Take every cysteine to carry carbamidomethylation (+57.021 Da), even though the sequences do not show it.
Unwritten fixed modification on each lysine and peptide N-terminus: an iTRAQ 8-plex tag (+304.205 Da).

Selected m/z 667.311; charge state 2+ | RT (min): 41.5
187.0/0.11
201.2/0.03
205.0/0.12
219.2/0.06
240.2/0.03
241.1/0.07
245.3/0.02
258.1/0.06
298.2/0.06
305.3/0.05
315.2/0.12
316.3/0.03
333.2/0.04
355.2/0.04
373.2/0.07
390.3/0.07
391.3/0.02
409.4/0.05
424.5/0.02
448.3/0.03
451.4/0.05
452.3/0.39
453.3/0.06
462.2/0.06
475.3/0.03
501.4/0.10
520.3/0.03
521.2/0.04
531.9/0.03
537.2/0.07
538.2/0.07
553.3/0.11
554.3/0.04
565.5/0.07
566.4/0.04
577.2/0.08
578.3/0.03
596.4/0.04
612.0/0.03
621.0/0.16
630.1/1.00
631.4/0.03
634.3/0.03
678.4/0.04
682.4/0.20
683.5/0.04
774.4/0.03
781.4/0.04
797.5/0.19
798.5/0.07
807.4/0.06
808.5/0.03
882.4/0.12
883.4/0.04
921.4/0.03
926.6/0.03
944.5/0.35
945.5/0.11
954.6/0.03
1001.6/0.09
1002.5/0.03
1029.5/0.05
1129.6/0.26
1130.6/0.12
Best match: FTEDFGQEG
P(correct): 0.99
Modifications: only the fixed ones | Calculated mass: 1332.6141 Da | Share of listed intensity explained: 53% | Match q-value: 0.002 | Neutral mass: 1332.607 Da
Peak annotations:
187.0/0.11 = y2-H2O
201.2/0.03 = ?
205.0/0.12 = y2
219.2/0.06 = ?
240.2/0.03 = ?
241.1/0.07 = ?
245.3/0.02 = ?
258.1/0.06 = ?
298.2/0.06 = ?
305.3/0.05 = ?
315.2/0.12 = y3-H2O
316.3/0.03 = ?
333.2/0.04 = y3
355.2/0.04 = ?
373.2/0.07 = y4-NH3
390.3/0.07 = y4
391.3/0.02 = y4 13C
409.4/0.05 = ?
424.5/0.02 = a1
448.3/0.03 = ?
451.4/0.05 = ?
452.3/0.39 = b1
453.3/0.06 = b1 13C
462.2/0.06 = ?
475.3/0.03 = ?
501.4/0.10 = ?
520.3/0.03 = y5-NH3
521.2/0.04 = ?
531.9/0.03 = ?
537.2/0.07 = y5
538.2/0.07 = ?
553.3/0.11 = b2
554.3/0.04 = b2 13C
565.5/0.07 = ?
566.4/0.04 = ?
577.2/0.08 = ?
578.3/0.03 = ?
596.4/0.04 = ?
612.0/0.03 = ?
621.0/0.16 = ?
630.1/1.00 = ?
631.4/0.03 = ?
634.3/0.03 = y6-H2O
678.4/0.04 = ?
682.4/0.20 = b3
683.5/0.04 = b3 13C
774.4/0.03 = ?
781.4/0.04 = y7
797.5/0.19 = b4
798.5/0.07 = b4 13C
807.4/0.06 = ?
808.5/0.03 = ?
882.4/0.12 = y8
883.4/0.04 = y8 13C
921.4/0.03 = ?
926.6/0.03 = ?
944.5/0.35 = b5
945.5/0.11 = b5 13C
954.6/0.03 = ?
1001.6/0.09 = b6
1002.5/0.03 = b6 13C
1029.5/0.05 = ?
1129.6/0.26 = b7
1130.6/0.12 = b7 13C

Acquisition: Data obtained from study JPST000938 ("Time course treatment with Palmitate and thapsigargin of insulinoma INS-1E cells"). Organism of origin: Rattus rattus. Sample details: material: INS-1E insulinoma cells; strain: INS-1E. Cleaved with trypsin. The measurements used LTQ Orbitrap Velos as the mass spectrometer and CID for fragmentation. Fragments were measured at unit resolution, so match them within 0.5 m/z.